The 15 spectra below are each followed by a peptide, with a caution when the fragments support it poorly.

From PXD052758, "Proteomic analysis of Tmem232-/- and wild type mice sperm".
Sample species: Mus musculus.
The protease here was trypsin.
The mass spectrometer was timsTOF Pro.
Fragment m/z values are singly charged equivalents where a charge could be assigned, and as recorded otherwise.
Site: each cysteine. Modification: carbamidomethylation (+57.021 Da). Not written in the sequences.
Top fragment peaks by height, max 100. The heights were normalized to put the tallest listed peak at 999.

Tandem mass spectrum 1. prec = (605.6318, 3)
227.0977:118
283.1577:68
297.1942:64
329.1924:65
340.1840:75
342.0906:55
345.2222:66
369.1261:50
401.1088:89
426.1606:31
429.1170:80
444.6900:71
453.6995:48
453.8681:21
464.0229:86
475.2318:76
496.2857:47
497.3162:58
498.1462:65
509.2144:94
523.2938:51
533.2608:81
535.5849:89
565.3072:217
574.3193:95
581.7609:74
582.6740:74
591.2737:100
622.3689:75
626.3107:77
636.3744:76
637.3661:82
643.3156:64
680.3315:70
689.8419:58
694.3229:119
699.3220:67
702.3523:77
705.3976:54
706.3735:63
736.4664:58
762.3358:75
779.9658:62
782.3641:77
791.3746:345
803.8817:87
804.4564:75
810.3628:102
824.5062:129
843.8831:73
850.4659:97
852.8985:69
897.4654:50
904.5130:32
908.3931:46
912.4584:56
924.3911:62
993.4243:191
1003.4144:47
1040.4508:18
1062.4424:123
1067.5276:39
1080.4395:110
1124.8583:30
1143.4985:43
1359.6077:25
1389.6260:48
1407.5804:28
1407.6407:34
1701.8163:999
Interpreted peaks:
  283.1577 y4^2
  342.0906 internal DE(-h2o)D
  444.6900 y7-H2O^2
  453.6995 y7^2
  535.5849 y14^3
  565.3072 y4
  581.7609 y10-NH3^2
  636.3744 b6
  680.3315 y5
  694.3229 y12-H2O^2
  791.3746 y6
  804.4564 b8-H2O
  993.4243 y8
  1062.4424 y9-H2O
  1080.4395 y9
  1701.8163 y15
Potential peptides:
1) LPAKPEVSSDE(-h2o)DVQYR	0.45
2) LPAKPEVSS(-h2o)DEDVQYR	0.25
3) LPAKPEVSSD(-h2o)EDVQYR	0.10
4) another sequence or form	0.20
The doubt is over which residue is modified.
Protein: Trifunctional enzyme subunit alpha, mitochondrial (Hadha, Q8BMS1)
Protein's organism: Mus musculus

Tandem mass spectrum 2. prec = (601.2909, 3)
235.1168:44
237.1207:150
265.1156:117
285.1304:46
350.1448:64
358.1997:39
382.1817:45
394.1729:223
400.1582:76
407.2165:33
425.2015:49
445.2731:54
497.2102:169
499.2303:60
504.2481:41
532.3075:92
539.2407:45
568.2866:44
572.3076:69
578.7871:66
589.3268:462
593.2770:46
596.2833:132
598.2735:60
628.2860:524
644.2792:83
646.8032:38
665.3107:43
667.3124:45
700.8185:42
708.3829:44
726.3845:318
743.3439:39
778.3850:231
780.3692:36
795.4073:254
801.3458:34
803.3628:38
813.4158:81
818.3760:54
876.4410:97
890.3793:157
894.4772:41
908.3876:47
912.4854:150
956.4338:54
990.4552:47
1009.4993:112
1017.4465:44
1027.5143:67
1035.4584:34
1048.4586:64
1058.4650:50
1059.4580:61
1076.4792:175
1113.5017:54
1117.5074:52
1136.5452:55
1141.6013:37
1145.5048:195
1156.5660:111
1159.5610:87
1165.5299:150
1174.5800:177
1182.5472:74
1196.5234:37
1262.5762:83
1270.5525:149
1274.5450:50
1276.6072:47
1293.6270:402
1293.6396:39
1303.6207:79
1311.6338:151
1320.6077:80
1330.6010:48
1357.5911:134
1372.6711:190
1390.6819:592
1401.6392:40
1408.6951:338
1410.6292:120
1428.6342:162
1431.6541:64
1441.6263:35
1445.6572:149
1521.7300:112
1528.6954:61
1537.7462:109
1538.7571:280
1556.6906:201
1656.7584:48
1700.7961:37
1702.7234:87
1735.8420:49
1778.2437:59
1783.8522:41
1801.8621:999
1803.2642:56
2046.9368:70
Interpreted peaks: no ion series assigned
Potential peptides: unidentified

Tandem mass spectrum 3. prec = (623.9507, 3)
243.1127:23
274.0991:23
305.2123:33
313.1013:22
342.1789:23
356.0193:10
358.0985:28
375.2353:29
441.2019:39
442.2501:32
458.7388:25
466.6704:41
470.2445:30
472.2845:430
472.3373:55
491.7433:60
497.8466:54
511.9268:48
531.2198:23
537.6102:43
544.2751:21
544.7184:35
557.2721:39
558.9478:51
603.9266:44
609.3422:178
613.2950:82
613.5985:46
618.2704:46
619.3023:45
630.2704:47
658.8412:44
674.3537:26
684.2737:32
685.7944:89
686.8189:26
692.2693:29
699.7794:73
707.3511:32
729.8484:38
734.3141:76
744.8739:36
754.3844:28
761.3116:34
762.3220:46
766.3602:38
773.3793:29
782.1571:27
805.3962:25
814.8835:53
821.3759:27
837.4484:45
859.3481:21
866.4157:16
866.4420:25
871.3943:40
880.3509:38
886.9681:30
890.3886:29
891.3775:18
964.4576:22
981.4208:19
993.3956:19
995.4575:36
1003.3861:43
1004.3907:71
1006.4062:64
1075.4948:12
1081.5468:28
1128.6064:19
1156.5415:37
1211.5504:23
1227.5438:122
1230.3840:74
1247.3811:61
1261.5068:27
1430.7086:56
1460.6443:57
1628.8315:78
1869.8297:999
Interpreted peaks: no ion series assigned
Potential peptides: unknown

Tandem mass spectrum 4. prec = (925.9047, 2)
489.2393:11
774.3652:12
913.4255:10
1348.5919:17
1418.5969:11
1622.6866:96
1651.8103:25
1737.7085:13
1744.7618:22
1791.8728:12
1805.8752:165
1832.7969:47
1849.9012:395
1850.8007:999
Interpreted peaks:
  489.2393 y4
  913.4255 y8
  1418.5969 y13
  1622.6866 y15
  1737.7085 y16
  1850.8007 precursor
Potential peptides:
1) IDGFGTESMTHADAQDR	0.90
Theoretical neutral mass: 1849.7901 Da
Error: +2.6 ppm
Protein: PDZ and LIM domain protein 3 (Pdlim3, O70209)
Protein's organism: Mus musculus

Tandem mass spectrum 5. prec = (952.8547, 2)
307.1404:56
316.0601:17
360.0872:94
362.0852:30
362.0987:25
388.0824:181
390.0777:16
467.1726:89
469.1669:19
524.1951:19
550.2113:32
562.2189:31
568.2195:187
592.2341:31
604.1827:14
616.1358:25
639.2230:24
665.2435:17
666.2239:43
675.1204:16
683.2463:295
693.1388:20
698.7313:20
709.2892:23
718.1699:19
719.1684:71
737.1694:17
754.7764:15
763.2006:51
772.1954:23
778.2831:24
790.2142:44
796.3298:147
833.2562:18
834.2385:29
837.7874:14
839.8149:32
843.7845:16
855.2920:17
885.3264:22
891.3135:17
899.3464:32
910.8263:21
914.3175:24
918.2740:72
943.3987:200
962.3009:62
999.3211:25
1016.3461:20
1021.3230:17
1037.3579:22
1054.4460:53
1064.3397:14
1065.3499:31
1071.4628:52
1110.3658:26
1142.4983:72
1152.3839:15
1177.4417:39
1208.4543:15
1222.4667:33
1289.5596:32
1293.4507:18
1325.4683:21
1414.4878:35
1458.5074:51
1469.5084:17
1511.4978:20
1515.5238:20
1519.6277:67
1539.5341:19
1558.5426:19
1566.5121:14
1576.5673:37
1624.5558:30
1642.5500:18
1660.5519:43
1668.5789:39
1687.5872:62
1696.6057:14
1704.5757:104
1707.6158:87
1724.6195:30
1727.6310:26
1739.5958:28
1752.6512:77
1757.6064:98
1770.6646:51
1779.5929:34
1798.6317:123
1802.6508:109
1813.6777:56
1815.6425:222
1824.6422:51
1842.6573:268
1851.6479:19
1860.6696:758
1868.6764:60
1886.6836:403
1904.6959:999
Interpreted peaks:
  307.1404 y2
  467.1726 y3
  550.2113 y4-H2O
  568.2195 y4
  666.2239 y5-NH3
  683.2463 y5
  796.3298 y6
  943.3987 y7
  1071.4628 y8
  1142.4983 y9
  1222.4667 b10
  1289.5596 y10
Potential peptides:
1) TVM(ox)DDFAQFLDTCCK and a calcium ion in place of two protons (+37.947 Da), position not fixed by the fragments	0.90
Protein: Albumin (Alb, P07724)
Protein's organism: Mus musculus

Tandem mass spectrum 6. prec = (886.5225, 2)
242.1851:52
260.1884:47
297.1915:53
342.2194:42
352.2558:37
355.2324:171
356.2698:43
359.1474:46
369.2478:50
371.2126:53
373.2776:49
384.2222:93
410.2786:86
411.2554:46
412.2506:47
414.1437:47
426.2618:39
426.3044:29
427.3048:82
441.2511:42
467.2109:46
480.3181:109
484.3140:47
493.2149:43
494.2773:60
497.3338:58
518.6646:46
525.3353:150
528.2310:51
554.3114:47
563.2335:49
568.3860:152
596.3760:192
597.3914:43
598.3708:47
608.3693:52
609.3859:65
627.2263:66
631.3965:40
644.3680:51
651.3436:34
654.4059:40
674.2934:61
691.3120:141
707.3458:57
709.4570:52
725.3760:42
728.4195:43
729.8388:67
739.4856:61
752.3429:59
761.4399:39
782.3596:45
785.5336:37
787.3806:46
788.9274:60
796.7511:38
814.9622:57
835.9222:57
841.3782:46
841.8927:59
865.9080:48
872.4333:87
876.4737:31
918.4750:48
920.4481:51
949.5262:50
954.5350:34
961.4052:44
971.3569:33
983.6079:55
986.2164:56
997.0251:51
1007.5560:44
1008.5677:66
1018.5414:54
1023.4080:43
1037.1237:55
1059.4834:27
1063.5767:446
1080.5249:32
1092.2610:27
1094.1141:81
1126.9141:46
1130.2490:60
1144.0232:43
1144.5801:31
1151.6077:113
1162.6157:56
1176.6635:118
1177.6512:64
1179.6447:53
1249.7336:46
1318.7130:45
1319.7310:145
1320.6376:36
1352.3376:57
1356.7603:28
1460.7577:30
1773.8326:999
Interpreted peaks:
  242.1851 y2-H2O
  355.2324 b4
  373.2776 y3
  484.3140 y4-NH3
  525.3353 b6
  596.3760 b7
  651.3436 y13-NH3^2
  709.4570 b8
  949.5262 y8
  1063.5767 y10
  1176.6635 y11
  1318.7130 y13
Potential peptides:
1) ALIGVAAIGGAFTEQILK	0.85
2) another sequence or form	0.15
Theoretical neutral mass: 1771.0244 Da
Error: +3.4 ppm
Protein: NADP-dependent malic enzyme (Me1, P06801)
Protein's organism: Mus musculus

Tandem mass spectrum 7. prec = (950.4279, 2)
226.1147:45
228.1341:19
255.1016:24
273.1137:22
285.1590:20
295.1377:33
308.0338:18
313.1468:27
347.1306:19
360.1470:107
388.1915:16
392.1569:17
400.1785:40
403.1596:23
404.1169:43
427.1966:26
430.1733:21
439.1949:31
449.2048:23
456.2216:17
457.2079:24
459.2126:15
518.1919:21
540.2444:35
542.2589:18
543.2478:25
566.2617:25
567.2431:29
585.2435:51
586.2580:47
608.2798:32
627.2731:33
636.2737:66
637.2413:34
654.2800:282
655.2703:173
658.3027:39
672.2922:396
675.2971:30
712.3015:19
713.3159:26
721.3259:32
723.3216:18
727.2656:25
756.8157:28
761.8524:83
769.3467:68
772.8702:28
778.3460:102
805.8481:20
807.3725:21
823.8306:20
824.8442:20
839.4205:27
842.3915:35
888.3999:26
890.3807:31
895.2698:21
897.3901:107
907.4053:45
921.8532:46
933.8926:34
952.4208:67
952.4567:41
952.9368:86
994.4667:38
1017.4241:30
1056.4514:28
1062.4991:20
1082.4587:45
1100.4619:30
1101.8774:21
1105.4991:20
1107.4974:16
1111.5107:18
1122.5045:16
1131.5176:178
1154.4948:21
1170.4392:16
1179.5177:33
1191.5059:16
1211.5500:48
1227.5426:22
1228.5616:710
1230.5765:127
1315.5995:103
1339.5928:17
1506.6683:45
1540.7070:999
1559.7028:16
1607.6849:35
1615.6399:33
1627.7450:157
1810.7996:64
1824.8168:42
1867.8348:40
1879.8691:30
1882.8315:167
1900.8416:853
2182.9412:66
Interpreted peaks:
  360.1470 b4
  400.1785 internal SQSP
  439.1949 b5-H2O
  457.2079 b5
  566.2617 y10^2
  567.2431 b6-H2O
  654.2800 b7-H2O
  655.2703 b7-NH3
  658.3027 y12^2
  672.2922 b7
  721.3259 y5
  761.8524 y14-H2O^2
  769.3467 b8
  778.3460 y6
  994.4667 b11
  1017.4241 y9-NH3
  1105.4991 b12-NH3
  1122.5045 b12
  1131.5176 y10
  1211.5500 y11-NH3
  1228.5616 y11
  1315.5995 y12
  1540.7070 y14
  1607.6849 b16-H2O
  1627.7450 y15
  1824.8168 y17-H2O
Potential peptides:
1) GSQSPQSPPGAQGNW(diox)NQK	0.55
2) another sequence or form	0.45

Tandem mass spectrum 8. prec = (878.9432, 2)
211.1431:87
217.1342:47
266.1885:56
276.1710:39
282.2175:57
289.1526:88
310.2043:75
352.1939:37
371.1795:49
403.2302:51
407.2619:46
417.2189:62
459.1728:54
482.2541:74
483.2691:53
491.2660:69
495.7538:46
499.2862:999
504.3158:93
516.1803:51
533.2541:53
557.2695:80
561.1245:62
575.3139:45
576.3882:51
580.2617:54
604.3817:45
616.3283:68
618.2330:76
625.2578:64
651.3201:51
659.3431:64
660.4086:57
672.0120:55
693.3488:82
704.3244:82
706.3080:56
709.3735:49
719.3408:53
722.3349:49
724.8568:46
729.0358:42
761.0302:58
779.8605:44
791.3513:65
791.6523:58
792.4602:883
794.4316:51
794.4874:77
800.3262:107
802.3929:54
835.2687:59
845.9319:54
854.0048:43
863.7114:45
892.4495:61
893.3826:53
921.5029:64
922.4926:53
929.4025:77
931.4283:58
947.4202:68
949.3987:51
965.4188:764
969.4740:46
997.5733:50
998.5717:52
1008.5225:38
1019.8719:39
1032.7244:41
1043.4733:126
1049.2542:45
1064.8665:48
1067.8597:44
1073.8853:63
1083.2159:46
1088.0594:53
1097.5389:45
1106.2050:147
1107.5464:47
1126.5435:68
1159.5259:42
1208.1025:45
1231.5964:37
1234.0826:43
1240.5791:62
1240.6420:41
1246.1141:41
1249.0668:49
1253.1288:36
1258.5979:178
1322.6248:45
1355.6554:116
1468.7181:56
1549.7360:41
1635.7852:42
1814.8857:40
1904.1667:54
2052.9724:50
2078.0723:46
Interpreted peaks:
  211.1431 internal PL
  289.1526 y3
  407.2619 internal PVPL
  499.2862 y5
  504.3158 internal PPVPL
  704.3244 b7-H2O
  722.3349 b7
  792.4602 y8
  921.5029 y9
  965.4188 b9
  1159.5259 b11
  1240.5791 b12-H2O
  1258.5979 b12
  1355.6554 b13
  1468.7181 b14
Potential peptides:
1) SLFSSAENEPPVPLVGN	0.90
Theoretical neutral mass: 1755.8679 Da
Error: +2.2 ppm
Protein: Carbonic anhydrase 3 (Ca3, P16015)
Protein's organism: Mus musculus

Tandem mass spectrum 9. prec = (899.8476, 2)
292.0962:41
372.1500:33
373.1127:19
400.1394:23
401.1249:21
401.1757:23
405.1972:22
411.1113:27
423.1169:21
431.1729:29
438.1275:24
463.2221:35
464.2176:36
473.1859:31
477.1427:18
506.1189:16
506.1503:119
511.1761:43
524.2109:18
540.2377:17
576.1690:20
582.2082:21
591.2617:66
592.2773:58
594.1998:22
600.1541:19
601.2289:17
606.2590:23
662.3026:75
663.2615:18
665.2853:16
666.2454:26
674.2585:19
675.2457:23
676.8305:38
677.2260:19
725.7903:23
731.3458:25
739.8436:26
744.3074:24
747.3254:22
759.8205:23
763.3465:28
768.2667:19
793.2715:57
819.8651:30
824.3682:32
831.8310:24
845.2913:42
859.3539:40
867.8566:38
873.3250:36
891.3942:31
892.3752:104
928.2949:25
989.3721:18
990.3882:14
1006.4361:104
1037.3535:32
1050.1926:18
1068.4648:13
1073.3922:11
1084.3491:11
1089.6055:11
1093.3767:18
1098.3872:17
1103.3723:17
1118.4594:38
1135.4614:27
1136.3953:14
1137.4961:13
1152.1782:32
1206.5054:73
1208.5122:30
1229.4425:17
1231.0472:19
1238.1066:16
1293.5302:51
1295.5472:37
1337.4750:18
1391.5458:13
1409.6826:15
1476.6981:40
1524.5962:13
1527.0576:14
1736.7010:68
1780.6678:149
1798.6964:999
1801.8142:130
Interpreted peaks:
  373.1127 b3-H2O
  405.1972 y3
  431.1729 internal ETAE
  506.1503 b4
  576.1690 b5-NH3
  591.2617 y5
  662.3026 y6
  763.3465 y7
  793.2715 b7
  892.3752 y8
  1006.4361 y9
  1073.3922 b10-CH4SO
  1118.4594 y10-NH3
  1135.4614 y10
  1206.5054 y11
  1293.5302 y12
  1337.4750 b12
  1391.5458 y13-NH3
  1798.6964 precursor
Potential peptides:
1) M(ox)QN(deam)DSAENETAEGEEK	0.75
2) M(ox)Q(deam)NDSAENETAEGEEK	0.25
The doubt is over which residue is modified.
Protein: Caldesmon 1 (Cald1, E9QA15)
Protein's organism: Mus musculus

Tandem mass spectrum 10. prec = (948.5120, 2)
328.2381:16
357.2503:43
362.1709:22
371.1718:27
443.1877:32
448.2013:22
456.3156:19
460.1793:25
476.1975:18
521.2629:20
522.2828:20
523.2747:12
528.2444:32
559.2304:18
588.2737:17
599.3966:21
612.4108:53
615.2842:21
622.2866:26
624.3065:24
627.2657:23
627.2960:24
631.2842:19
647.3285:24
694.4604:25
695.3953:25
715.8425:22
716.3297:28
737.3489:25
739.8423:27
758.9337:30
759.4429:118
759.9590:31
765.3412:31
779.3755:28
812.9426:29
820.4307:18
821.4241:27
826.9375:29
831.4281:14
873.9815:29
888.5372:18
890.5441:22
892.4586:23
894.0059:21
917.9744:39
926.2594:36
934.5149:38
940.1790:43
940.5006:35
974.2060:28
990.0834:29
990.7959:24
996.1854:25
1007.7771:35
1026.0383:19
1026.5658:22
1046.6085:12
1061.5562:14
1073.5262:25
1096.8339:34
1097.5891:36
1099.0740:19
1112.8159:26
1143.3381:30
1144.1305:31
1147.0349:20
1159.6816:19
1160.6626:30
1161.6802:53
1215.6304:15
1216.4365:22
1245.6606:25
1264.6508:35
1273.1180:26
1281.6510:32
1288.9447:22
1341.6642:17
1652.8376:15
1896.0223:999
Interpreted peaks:
  357.2503 y3
  456.3156 y4
  612.4108 y6
  737.3489 b6
  758.9337 y14^2
  1159.6816 y11
  1652.8376 b15
Potential peptides:
1) ESYPFLPTVIDGVVLPK and a sodium ion in place of a proton (+21.982 Da), position not fixed by the fragments	0.30
2) another sequence or form	0.70

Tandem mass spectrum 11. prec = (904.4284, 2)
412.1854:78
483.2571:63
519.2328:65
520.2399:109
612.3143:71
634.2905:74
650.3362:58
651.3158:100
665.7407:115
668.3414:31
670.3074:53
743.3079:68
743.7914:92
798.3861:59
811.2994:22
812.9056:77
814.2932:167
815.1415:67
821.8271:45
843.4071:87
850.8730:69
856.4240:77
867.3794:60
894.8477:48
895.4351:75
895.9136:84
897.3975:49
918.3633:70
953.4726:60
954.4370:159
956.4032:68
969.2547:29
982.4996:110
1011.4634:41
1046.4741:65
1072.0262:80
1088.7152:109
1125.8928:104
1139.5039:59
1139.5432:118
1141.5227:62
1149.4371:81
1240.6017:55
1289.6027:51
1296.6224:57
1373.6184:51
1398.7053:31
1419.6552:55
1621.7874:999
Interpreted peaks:
  412.1854 b5
  519.2328 y5
  651.3158 b8-H2O
  670.3074 y7-NH3
  867.3794 y19-NH3^2
  895.4351 precursor-H2O^2
  895.9136 precursor-NH3^2
  954.4370 y10
  1011.4634 y11
  1046.4741 b12-H2O
  1139.5432 y12
  1289.6027 b15
  1621.7874 y18
Potential peptides:
1) GEPGATGVQGPP(ox)GPAGEEGK	0.35
2) another sequence or form	0.65

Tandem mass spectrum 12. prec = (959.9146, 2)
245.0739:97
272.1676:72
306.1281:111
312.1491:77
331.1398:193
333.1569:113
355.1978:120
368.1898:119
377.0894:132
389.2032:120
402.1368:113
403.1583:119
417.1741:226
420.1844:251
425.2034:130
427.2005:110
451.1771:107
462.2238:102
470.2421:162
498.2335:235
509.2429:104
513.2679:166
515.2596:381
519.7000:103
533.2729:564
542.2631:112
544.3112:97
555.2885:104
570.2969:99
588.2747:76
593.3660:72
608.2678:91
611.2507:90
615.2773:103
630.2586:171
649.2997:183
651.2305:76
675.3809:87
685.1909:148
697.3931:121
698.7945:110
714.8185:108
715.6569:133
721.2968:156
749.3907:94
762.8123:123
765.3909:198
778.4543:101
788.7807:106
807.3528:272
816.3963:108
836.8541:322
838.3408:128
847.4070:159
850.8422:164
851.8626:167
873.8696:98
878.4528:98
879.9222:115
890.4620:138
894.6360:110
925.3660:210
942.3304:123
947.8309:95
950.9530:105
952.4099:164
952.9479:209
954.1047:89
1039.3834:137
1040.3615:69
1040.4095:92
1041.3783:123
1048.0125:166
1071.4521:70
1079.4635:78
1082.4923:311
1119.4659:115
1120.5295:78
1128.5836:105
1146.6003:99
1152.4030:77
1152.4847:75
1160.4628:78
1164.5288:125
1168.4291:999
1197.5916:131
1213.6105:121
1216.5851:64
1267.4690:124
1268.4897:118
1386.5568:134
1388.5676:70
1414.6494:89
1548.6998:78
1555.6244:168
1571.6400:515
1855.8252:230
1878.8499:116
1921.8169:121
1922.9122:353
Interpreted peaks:
  333.1569 b3
  403.1583 b4-NH3
  420.1844 b4
  515.2596 b5-H2O
  533.2729 b5
  850.8422 b14^2
  1160.4628 y9
  1386.5568 y11
  1571.6400 b13
Potential peptides:
1) ANFSLPEKCDYMDEVT	0.60
2) another sequence or form	0.40

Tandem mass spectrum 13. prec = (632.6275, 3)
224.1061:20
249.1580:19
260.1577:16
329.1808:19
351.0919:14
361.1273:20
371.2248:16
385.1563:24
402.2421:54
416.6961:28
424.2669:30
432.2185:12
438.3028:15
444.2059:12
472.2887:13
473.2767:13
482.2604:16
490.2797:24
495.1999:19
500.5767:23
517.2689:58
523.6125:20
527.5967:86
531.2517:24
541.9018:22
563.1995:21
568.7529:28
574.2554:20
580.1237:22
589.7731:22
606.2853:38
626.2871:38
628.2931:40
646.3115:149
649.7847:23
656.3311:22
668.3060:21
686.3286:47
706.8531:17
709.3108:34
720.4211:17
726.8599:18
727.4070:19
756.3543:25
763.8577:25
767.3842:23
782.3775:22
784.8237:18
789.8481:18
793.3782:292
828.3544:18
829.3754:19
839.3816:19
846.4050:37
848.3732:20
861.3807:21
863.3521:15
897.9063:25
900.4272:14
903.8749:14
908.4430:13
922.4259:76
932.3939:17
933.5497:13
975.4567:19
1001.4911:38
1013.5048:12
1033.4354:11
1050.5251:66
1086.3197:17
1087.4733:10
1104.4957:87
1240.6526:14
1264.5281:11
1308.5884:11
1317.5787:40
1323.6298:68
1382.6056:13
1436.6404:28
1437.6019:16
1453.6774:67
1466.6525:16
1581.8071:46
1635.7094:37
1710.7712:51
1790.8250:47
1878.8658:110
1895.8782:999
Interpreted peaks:
  329.1808 internal AEK
  371.2248 internal KEL
  402.2421 y3
  444.2059 b4
  517.2689 y4
  531.2517 internal KELC
  628.2931 y5-H2O
  646.3115 y5
  686.3286 b6
  782.3775 y12-NH3^2
  793.3782 y6
  828.3544 b7-H2O
  846.4050 y13-H2O^2
  861.3807 b14^2
  922.4259 y7
  1050.5251 y8
  1323.6298 y10
  1895.8782 precursor
Potential peptides:
1) DAEKELCKEFEN(deam)QVR	0.98
Theoretical neutral mass: 1894.8731 Da
Error: -6.5 ppm
Protein: Serine peptidase inhibitor, Kazal type 5 (Spink5, Q148R4)
Protein's organism: Mus musculus

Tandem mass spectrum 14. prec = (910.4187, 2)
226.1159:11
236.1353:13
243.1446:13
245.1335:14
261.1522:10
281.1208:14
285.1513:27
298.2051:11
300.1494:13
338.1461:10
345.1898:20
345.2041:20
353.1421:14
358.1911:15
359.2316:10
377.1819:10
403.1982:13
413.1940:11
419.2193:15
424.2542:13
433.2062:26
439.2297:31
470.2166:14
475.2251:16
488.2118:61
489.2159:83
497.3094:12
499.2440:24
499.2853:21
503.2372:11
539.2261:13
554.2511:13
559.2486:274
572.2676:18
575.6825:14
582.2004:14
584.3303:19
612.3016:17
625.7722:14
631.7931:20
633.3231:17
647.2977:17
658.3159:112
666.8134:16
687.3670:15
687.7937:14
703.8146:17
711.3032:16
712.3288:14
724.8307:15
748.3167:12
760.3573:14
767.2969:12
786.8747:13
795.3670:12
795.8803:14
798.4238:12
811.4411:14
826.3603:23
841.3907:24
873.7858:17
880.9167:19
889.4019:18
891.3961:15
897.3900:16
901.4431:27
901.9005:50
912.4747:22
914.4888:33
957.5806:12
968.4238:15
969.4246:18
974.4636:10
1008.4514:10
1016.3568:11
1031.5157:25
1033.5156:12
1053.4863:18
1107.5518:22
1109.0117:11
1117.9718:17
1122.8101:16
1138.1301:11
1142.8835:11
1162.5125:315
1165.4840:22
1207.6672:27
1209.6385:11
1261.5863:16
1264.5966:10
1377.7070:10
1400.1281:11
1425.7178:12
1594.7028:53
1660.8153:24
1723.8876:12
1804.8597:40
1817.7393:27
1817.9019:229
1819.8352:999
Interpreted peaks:
  226.1159 b3
  243.1446 y3-H2O
  261.1522 y3
  419.2193 y5
  433.2062 internal FDAV
  488.2118 b5
  559.2486 b6
  658.3159 b7
  666.8134 y12^2
  897.3900 b9-H2O
  901.9005 precursor-NH3^2
  1162.5125 y10
  1261.5863 y11
  1594.7028 y14
Potential peptides:
1) (+26)-AGAFDAVPCYHWSAGGK	0.40
2) another sequence or form	0.60

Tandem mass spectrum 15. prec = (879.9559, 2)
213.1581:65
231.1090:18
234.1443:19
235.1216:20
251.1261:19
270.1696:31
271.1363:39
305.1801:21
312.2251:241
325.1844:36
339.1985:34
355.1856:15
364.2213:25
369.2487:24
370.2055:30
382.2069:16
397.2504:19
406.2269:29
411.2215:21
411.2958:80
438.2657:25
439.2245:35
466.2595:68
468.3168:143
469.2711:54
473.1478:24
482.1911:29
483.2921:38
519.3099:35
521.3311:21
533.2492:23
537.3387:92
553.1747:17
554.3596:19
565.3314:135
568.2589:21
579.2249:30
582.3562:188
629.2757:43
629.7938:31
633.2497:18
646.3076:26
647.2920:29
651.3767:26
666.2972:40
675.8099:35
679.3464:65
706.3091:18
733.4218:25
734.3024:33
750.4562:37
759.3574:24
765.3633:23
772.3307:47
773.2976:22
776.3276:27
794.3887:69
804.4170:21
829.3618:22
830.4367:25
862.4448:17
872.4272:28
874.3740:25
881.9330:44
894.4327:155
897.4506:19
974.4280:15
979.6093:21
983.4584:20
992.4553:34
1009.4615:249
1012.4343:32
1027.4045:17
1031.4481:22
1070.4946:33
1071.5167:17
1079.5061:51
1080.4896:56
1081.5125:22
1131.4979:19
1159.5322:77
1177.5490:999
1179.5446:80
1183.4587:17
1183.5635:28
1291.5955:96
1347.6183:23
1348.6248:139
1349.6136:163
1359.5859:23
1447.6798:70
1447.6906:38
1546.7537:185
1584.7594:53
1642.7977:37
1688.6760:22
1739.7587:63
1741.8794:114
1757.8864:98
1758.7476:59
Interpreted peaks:
  213.1581 b2
  234.1443 y2
  305.1801 y3
  312.2251 b3
  369.2487 internal IVVG
  370.2055 internal VVGN
  406.2269 y4
  411.2958 b4
  468.3168 b5
  519.3099 y5
  565.3314 b6-NH3
  582.3562 b6
  646.3076 y12^2
  666.2972 y13-NH3^2
  679.3464 y6
  733.4218 b8-NH3
  750.4562 b8
  765.3633 y15-NH3^2
  830.4367 y16^2
  894.4327 y8
  1009.4615 y9
  1080.4896 y10
  1159.5322 y11-H2O
  1177.5490 y11
  1291.5955 y12
  1348.6248 y13
  1447.6798 y14
  1546.7537 y15
  1642.7977 y16-NH3
Potential peptides:
1) VIVVGNPAN(deam)TNCLTASK	0.95
Theoretical neutral mass: 1757.8982 Da
Error: -0.5 ppm
Protein: Malate dehydrogenase, cytoplasmic (Mdh1, P14152)
Protein's organism: Mus musculus